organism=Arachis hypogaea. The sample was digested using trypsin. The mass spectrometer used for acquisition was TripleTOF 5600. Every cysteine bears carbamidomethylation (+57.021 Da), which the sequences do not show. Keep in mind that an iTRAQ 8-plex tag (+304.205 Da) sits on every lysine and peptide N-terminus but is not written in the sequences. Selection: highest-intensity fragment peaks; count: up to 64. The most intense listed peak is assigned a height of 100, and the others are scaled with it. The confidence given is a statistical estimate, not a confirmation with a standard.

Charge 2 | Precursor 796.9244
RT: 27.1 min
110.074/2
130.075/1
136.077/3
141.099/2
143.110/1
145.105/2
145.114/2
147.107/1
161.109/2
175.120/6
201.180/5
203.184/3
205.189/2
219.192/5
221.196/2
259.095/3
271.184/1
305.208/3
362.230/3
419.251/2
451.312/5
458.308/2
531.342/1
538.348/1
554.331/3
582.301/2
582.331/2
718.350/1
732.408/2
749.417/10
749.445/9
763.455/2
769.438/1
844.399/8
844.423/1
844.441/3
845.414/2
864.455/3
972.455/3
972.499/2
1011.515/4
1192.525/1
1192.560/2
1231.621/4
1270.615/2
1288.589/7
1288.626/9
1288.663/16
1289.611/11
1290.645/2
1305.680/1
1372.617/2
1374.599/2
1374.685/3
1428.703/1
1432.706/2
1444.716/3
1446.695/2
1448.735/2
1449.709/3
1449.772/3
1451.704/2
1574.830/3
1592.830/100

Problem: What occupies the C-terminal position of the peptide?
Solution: R = arginine.

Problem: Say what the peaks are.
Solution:
mz,ion
175.120,y1
458.308,y4
749.417,y6
864.455,y7
1011.515,y8
1231.621,y10
362.230,b1
419.251,b2
844.423,b5
972.455,b6
1192.560,b8
732.408,y6-17
1288.626,b9-17
554.331,a3
1592.830,p
136.077,imm(Y)

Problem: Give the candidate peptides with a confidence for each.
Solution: GGYFDQYGIIR
Confidence in the match: 99%
Could also be: -

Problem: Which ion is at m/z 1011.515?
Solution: Peak m/z 1011.515 -> y8: the last 8 residues (FDQYGIIR), charge 1+.

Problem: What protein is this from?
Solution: Glucose-6-phosphate 1-dehydrogenase (Ahy_A01g003929, A0A445EUJ0), residues 231 to 241; the same sequence is also encoded elsewhere (other genes: 7).